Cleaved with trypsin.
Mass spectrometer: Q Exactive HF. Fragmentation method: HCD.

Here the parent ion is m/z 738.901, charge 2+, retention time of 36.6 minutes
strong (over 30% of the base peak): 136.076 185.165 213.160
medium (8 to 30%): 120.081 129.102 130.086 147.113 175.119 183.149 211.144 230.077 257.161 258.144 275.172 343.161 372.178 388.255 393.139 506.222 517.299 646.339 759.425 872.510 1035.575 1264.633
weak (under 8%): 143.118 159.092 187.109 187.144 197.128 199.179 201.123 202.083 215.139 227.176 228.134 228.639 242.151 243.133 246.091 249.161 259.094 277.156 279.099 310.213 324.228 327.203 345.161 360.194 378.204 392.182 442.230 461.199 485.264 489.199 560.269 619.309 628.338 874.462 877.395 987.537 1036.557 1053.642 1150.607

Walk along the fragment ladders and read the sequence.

A neutral mass of 1475.787 Da follows from the precursor at m/z 738.901 with charge 2+.

y series, read from the C-terminus, beginning at water plus a proton (19.018):
y1 147.113: +128.095 = K
y2 275.172: +128.059 = Q
y3 388.255: +113.083 = L/I
y4 517.299: +129.044 = E
y5 646.339: +129.040 = E
y6 759.425: +113.086 = L/I
y7 872.510: +113.085 = L/I
y8 1035.575: +163.065 = Y
y9 1150.607: +115.032 = D
y10 1264.633: +114.026 = N
Step from the final y ion to the whole peptide (MH+): 212.16 = a gap that may be L/I + V (this step gives no order)

b series read N-terminus first; origin at a proton (1.007):
b2 213.160: +212.153 = a gap that may be L/I + V (this step gives no order)
b3 327.203: +114.043 = N
b4 442.230: +115.027 = D

Reading, N- to C-terminus: [212.153]NDYLLEELQK (unresolved stretches are given as masses). Read L as L or I.

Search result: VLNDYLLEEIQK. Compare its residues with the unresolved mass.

212.153 Da is VL, whose residues add up to 212.152.
Whole peptide: calculated 1475.787 Da, measured 1475.787.

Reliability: almost certain, 99%
Labelled peaks: 129.102 [y1-H2O], 130.086 [y1-NH3], 136.076 [imm(Y)], 147.113 [y1], 185.165 [a2], 199.179 [int LL-CO], 202.083 [int ND-CO], 213.160 [b2], 215.139 [int LE-CO], 227.176 [int LL], 228.134 [int LN], 230.077 [int ND], 242.151 [int IQ], 243.133 [int LE], 249.161 [int YL-CO], 257.161 [y2-H2O], 258.144 [y2-NH3], 259.094 [int EE], 275.172 [y2], 277.156 [int YL], 279.099 [int DY], 327.203 [b3], 343.161 [int LND], 372.178 [int LEE], 388.255 [y3], 392.182 [int DYL], 393.139 [int NDY], 442.230 [b4], 485.264 [int LLEE], 506.222 [int LNDY], 517.299 [y4], 646.339 [y5], 759.425 [y6], 872.510 [y7], 1035.575 [y8], 1150.607 [y9], 1264.633 [y10]